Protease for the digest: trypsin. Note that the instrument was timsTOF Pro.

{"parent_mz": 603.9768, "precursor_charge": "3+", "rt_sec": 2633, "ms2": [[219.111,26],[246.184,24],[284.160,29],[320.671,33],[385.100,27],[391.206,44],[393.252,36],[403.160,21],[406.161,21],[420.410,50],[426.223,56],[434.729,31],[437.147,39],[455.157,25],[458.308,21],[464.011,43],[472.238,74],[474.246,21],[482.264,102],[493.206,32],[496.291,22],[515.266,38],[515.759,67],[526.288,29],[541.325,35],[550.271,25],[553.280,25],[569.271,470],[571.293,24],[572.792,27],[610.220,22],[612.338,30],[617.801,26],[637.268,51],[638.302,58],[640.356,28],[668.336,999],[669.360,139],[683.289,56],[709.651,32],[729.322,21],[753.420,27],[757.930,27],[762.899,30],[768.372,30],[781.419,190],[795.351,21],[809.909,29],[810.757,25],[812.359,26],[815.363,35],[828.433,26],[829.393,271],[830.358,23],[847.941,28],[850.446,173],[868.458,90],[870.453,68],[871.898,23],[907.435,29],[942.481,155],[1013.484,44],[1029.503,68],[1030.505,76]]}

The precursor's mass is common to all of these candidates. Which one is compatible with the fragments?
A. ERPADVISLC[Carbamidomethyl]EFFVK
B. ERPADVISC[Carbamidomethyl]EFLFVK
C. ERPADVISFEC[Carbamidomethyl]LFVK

A (ERPADVISLC[Carbamidomethyl]EFFVK).

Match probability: 0.99
Peak identities:
219.111: b4-NH3++
246.184: y2
393.252: y3
426.223: b8-NH3++
434.729: b8++
482.264: b9-H2O++
515.266: y8++
569.271: b5
571.293: b10++
612.338: y10-H2O++
668.336: b6
669.360: y5
762.899: y13++
781.419: b7
812.359: y6-NH3
829.393: y6
850.446: b8-H2O
868.458: b8
942.481: y7
1029.503: y8
1030.505: y8 13C